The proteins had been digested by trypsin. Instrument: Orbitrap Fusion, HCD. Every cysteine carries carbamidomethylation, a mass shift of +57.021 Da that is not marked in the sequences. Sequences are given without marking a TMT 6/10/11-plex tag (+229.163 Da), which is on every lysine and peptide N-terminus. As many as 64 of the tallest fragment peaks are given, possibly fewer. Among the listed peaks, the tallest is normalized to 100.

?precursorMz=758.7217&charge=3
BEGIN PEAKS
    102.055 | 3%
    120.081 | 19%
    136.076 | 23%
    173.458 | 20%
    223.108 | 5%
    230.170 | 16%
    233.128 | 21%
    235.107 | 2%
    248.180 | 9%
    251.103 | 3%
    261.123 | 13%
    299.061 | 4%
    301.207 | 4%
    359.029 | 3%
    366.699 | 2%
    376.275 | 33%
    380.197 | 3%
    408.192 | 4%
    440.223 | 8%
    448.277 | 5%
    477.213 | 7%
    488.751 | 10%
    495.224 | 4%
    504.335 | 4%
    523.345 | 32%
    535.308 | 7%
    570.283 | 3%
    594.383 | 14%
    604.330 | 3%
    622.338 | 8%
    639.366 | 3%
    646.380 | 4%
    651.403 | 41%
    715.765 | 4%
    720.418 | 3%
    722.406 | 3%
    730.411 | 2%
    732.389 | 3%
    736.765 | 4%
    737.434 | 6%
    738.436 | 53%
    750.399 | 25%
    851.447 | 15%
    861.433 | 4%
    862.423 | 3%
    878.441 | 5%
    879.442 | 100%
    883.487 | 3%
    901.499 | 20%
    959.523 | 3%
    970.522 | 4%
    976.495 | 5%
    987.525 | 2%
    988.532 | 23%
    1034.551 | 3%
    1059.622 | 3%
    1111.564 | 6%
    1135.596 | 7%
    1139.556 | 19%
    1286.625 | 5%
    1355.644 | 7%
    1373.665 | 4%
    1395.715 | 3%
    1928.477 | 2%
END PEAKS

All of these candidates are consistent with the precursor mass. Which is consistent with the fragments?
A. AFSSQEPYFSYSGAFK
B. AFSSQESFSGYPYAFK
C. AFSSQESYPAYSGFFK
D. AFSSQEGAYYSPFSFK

A, that is, AFSSQEPYFSYSGAFK. b and y ions matched to peaks: 19 for A, 10 for B, 9 for C and 9 for D.

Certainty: firm, 99%
Annotated peaks: 102.06 -> imm. E, 120.08 -> imm. F, 136.08 -> imm. Y, 223.11 -> int(SY-28), 230.17 -> intact tag, 233.13 -> int(PY-28), 235.11 -> int(FS), 251.10 -> int(SY), 261.12 -> int(PY), 301.21 -> b(1), 376.28 -> y(1), 408.19 -> int(PYF), 448.28 -> b(2), 495.22 -> int(PYFS), 523.35 -> y(2), 535.31 -> b(3), 594.38 -> y(3), 604.33 -> b(4)-18, 622.34 -> b(4), 651.40 -> y(4), 720.42 -> y(5)-18, 722.41 -> a(5), 732.39 -> b(5)-18, 738.44 -> y(5), 750.40 -> b(5), 851.45 -> a(6), 861.43 -> b(6)-18, 862.42 -> b(6)-17, 879.44 -> b(6), 883.49 -> y(6)-18, 901.50 -> y(6), 970.52 -> y(7)-18, 976.50 -> b(7), 988.53 -> y(7), 1111.56 -> a(8), 1135.60 -> y(8), 1139.56 -> b(8), 1286.63 -> b(9), 1355.64 -> b(10)-18, 1373.67 -> b(10), 1395.72 -> y(10)